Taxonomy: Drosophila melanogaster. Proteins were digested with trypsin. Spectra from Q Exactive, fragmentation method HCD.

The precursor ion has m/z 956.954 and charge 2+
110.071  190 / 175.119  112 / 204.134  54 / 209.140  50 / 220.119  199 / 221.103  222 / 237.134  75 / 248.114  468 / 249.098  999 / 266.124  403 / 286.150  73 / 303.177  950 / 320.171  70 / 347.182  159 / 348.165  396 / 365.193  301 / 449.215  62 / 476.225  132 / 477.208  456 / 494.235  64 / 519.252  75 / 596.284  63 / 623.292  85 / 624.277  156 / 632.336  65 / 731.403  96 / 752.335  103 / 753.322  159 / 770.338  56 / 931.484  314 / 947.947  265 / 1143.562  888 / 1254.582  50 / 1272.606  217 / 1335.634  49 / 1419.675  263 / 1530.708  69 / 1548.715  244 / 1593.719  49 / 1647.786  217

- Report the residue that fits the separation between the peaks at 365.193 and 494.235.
  Observed difference: 129.042. Matching residue: glutamate (E). Residue mass: 129.043.

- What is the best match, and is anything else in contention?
  QHVEFEPDAEVLTDQR
Certainty: very strong

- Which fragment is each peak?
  {"imm H": 110.071, "y1": 175.119, "HV-CO internal": 209.140, "HV internal": 237.134, "b2-H2O": 248.114, "b2-NH3": 249.098, "b2": 266.124, "y2-NH3": 286.150, "y2": 303.177, "b3-H2O": 347.182, "b3-NH3": 348.165, "b3": 365.193, "b4-H2O": 476.225, "b4-NH3": 477.208, "b4": 494.235, "y4": 519.252, "b5-H2O": 623.292, "b5-NH3": 624.277, "y5": 632.336, "y6": 731.403, "b6-H2O": 752.335, "b6-NH3": 753.322, "b6": 770.338, "y8": 931.484, "prec-H2O++": 947.947, "y10": 1143.562, "y11": 1272.606, "y12": 1419.675, "y13-H2O": 1530.708, "y13": 1548.715, "y14": 1647.786}

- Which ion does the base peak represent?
  m/z 249.098 is labelled b2-NH3, which refers to the first 2 residues (QH), charge 1+ after loss of ammonia.

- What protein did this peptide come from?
  Aluminum tubes, isoform G (alt, Q960Y8), residues 111 to 126.

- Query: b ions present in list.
  b2, b3, b4 and b6.

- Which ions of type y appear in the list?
  y1, y2, y4, y5, y6, y8, y10, y11, y12, y13 and y14.